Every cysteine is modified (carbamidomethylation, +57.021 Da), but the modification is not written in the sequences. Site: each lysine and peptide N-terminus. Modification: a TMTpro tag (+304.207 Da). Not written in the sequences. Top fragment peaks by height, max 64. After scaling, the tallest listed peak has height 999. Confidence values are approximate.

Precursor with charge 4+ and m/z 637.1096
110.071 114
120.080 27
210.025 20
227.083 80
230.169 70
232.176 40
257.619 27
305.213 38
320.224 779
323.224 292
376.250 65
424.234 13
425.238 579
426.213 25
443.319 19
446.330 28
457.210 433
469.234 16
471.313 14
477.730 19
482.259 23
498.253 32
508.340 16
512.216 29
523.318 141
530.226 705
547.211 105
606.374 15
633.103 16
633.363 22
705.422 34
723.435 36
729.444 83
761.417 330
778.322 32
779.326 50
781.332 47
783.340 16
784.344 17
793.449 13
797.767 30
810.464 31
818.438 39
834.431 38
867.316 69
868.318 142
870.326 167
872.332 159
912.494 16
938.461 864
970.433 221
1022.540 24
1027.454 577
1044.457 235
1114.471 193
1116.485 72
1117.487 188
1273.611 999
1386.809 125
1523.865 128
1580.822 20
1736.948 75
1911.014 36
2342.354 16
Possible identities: {"AFLSSPDHLNRPINGNGK": "90%"}
Chemical formula: C100[13C]14H183N29[15N]4O32
Error: +1.4 ppm
Cleavages seen: 8 of 17
Measured neutral mass: 2544.409 Da
Ions assigned: b2 (523.318), y11 (1523.865), y10 (1386.809), immonium H (110.071), b1 (376.250), cleaved tag (305.213), b4 (723.435), b4-H2O (705.422), b5 (810.464), immonium F (120.080), b7 (1022.540), y2 (508.340), y5 (793.449)

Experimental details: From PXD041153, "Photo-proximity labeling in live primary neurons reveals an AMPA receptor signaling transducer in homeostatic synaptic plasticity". Sample from Rattus norvegicus. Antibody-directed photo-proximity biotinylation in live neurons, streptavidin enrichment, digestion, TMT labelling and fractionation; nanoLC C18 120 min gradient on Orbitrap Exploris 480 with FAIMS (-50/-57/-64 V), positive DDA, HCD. The sample: material: primary neurons. Digested with trypsin. Instrument: Orbitrap Exploris 480. Note that fragments of known charge are reported as if singly charged.